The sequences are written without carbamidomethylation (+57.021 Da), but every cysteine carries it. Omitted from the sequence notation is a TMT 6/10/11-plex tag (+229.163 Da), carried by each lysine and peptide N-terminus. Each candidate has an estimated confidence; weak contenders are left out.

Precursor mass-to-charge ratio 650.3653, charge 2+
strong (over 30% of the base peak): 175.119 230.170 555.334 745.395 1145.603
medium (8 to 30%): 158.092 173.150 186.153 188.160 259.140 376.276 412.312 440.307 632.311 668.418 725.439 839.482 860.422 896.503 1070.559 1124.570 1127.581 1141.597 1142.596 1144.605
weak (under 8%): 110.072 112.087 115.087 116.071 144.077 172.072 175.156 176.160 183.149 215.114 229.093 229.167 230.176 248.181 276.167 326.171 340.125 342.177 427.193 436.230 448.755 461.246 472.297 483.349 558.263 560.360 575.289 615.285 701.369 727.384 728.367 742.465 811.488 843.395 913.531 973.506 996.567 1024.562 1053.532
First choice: PIDLGNGQTR (prob. 99%)
Formula: C52[13C]4H95N16[15N]O18 | Mass error: +1.1 ppm | Bond coverage: 9 of 9 | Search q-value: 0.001 | Protein match: Fumarylacetoacetase (FAH, P16930) | Taxon: Homo sapiens
Matched peaks:
mz,ion
112.087,Imm-R-NH3
144.077,int(GN-CO)
158.092,y1-NH3
172.072,int(GN)
175.119,y1
229.093,int(GNG)
230.170,whole tag
259.140,y2-NH3
276.167,y2
342.177,int(LGNG)
412.312,a2
440.307,b2
461.246,y4
555.334,b3
558.263,y5-NH3
575.289,y5
615.285,y6-NH3
632.311,y6
668.418,b4
725.439,b5
727.384,y7-H2O
728.367,y7-NH3
745.395,y7
811.488,a6
839.482,b6
843.395,y8-NH3
860.422,y8
896.503,b7
973.506,y9
996.567,a8
1024.562,b8

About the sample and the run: The sample derives from Homo sapiens. Protease used: trypsin. Run on Q Exactive HF, fragmented with HCD.